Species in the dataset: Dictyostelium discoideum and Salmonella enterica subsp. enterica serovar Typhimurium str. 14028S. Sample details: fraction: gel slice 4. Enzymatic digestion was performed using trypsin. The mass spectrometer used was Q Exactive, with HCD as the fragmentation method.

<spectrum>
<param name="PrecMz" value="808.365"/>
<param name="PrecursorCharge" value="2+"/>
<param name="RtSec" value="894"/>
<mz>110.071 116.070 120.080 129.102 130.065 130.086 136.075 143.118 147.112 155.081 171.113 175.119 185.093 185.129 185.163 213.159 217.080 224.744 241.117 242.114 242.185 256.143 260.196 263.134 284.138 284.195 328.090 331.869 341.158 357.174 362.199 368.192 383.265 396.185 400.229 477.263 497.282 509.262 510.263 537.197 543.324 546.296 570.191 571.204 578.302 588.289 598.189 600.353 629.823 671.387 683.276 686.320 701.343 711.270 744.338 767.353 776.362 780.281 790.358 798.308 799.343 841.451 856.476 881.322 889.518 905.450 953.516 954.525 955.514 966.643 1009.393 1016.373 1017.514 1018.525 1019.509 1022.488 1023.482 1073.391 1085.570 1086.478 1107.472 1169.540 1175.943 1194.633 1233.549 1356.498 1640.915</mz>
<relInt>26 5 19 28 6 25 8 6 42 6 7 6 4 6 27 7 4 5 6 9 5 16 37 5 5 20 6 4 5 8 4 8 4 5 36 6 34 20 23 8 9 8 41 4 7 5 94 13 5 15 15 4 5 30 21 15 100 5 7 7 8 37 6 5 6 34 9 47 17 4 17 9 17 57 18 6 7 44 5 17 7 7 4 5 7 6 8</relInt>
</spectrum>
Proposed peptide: C[+39.9949]TTDHISM[+15.9949]AGPWLK, probability 0.70 / anything else, probability 0.30
Neutral mass: 1614.715 Da
Annotation:
mz,ion
147.112,y(1)
260.196,y(2)
543.324,y(4)
600.353,y(5)
671.387,y(6)
905.450,y(8)
1018.525,y(9)
578.302,y(10)^2
598.189,b(5)
711.270,b(6)
798.308,b(7)
1016.373,b(9)
1073.391,b(10)
537.197,b(10)^2
129.102,y(1)-H2O
130.086,y(1)-NH3
242.185,y(2)-H2O
841.451,y(8)-CH4SO
546.296,y(10)-CH4SO^2
328.090,b(3)-H2O
780.281,b(7)-H2O
1009.393,b(10)-CH4SO
570.191,a(5)
683.276,a(6)
776.362,p-CH4SO^2
799.343,p-H2O^2
341.158,int GPW
110.071,Imm-H